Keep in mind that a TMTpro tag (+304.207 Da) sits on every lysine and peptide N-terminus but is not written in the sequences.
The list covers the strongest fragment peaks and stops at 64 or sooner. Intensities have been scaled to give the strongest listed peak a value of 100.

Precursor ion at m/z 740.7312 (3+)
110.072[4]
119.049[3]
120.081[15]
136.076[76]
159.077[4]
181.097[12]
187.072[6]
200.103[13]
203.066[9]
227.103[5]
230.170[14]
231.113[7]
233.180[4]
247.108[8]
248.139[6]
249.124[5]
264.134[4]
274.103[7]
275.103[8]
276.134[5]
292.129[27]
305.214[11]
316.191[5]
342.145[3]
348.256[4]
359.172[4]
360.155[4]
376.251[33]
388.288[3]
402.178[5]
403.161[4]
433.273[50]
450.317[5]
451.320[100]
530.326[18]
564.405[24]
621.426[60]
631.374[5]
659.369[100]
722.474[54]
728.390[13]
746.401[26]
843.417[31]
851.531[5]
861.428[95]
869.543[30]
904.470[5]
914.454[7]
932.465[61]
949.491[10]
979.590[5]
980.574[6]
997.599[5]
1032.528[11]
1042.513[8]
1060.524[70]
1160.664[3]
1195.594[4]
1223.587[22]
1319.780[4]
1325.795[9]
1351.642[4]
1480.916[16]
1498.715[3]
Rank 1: AGPESDAQYQFTGIK
Confidence: confident, 99%
Error: -0.1 ppm
From protein: ATP synthase F(0) complex subunit k, mitochondrial (ATP5MK, Q96IX5)
Residues: 2-16
Fragment assignments:
imm F: 120.081
imm Y: 136.076
internal TG: 159.077
internal DA: 187.072
internal AQ: 200.103
internal SD: 203.066
internal PE: 227.103
internal FT-H2O: 231.113
internal QF-CO: 248.139
internal FT: 249.124
internal QY-CO: 264.134
internal SDA: 274.103
internal QF: 276.134
internal QY: 292.129
cleaved tag: 305.214
a1: 348.256
b1: 376.251
b2: 433.273
y1: 451.320
b3: 530.326
y2: 564.405
y3: 621.426
a4: 631.374
b4: 659.369
y4: 722.474
b5-H2O: 728.390
b5: 746.401
b6-H2O: 843.417
y5-H2O: 851.531
b6: 861.428
y5: 869.543
a7: 904.470
b7-H2O: 914.454
b7: 932.465
y6-H2O: 979.590
y6-NH3: 980.574
y6: 997.599
a8: 1032.528
b8-H2O: 1042.513
b8: 1060.524
y7: 1160.664
a9: 1195.594
b9: 1223.587
b10: 1351.642
b11: 1498.715

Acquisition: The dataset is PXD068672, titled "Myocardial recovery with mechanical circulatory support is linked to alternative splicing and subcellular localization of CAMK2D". Derived from Homo sapiens. Enzymatic digestion was performed using trypsin. The spectra were recorded on Q Exactive HF-X. Fragment m/z values are singly charged equivalents where a charge could be assigned, and as recorded otherwise.